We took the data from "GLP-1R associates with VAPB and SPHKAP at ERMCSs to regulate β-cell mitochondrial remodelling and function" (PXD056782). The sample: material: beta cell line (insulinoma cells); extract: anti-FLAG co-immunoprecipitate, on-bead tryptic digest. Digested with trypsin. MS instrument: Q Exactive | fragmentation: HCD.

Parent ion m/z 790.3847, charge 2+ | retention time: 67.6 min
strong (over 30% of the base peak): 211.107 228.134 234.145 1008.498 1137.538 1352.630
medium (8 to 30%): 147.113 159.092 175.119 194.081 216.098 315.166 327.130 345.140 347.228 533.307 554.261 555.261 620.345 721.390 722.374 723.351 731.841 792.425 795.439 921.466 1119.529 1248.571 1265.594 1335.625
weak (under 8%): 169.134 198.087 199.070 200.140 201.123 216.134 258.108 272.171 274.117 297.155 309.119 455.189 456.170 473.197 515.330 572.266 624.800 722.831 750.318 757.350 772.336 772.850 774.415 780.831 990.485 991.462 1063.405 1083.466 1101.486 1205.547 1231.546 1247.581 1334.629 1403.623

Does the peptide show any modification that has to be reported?
No, nothing to report.

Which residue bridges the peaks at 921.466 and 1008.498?
The spacing of 87.032 matches serine (S), whose residue mass is 87.032.

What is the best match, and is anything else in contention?
* VQSQESEATSWLSK, 99%

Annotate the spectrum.
147.11 y(1), 159.09 Imm-W, 198.09 internal-QS-H2O, 200.14 a(2), 201.12 internal-LS, 211.11 b(2)-NH3, 216.10 internal-QS, 216.13 y(2)-H2O, 228.13 b(2), 234.15 y(2), 258.11 internal-QE, 274.12 internal-SW, 297.16 b(3)-H2O, 315.17 b(3), 327.13 internal-SQE-H2O, 345.14 internal-SQE, 347.23 y(3), 473.20 internal-QSQE, 533.31 y(4), 554.26 b(5)-H2O, 572.27 b(5), 620.35 y(5), 721.39 y(6), 731.84 y(13)-H2O++, 774.42 y(7)-H2O, 792.43 y(7), 921.47 y(8), 990.49 y(9)-H2O, 991.46 y(9)-NH3, 1008.50 y(9), 1119.53 y(10)-H2O, 1137.54 y(10), 1247.58 y(11)-H2O, 1248.57 y(11)-NH3, 1265.59 y(11), 1334.63 y(12)-H2O, 1352.63 y(12)

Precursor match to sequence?
With a calculated m/z of 790.3836, the error comes to +1.4 ppm.

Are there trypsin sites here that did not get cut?
Zero missed sites.

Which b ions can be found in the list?
b2, b3 and b5.

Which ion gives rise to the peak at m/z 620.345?
That's y(5) at m/z 620.345, in other words the last 5 residues (SWLSK), charge 1+.